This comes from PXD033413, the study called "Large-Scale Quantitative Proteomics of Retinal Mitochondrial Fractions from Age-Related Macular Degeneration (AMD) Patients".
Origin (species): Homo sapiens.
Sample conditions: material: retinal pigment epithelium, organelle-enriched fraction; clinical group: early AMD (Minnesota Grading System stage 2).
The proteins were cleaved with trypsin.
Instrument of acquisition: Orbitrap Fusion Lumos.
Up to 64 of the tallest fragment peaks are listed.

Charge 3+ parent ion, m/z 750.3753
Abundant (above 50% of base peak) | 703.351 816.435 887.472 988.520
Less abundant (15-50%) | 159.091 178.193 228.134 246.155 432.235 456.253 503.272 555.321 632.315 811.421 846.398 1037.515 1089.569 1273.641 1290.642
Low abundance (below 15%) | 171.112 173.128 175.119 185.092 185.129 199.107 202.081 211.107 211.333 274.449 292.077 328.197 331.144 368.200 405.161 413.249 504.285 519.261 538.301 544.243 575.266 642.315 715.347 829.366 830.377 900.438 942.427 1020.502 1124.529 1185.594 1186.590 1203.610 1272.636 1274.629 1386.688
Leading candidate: VQR[+0.9840]AVC[+57.0215]MLSNTTAIAEAWAR
Estimated confidence: 90%
Mods: citrullination on R3 and carbamidomethylation on C6
Elemental formula: C95H157N29O30S2
Calculated monoisotopic mass: 2248.1093 Da
Precursor mass error: -2.3 ppm
Explained intensity: 80%
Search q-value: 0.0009
Order not shown by the fragments: V1-Q2, R3-A4
Fragment matches: y6 703.351 | y7 816.435 | y8 887.472 | y9 988.520 | b2 228.134 | y5 632.315 | imm. W 159.091 | y4 503.272 | y10 1089.569 | y12 1290.642 | y3 432.235 | y12-18 M+1 1273.641 | b7 846.398 | b4 456.253 | b5 555.321 | y2 246.155 | b2-17 211.107 | b6 715.347 | b5-17 538.301 | y12-18 1272.636 | y11 1203.610 | y11-17 1186.590 | y1 175.119 | y13-17 1386.688 | b17-18^2+ 900.438 | internal-AVC[+57.0215] 331.144 | internal-R[+0.9840]AV 328.197 | b7-17 829.366 | internal-AI 185.129 | y11-18 1185.594 | internal-C[+57.0215]M 292.077 | internal-C[+57.0215]ML 405.161 | internal-SN 202.081 | internal-AV 171.112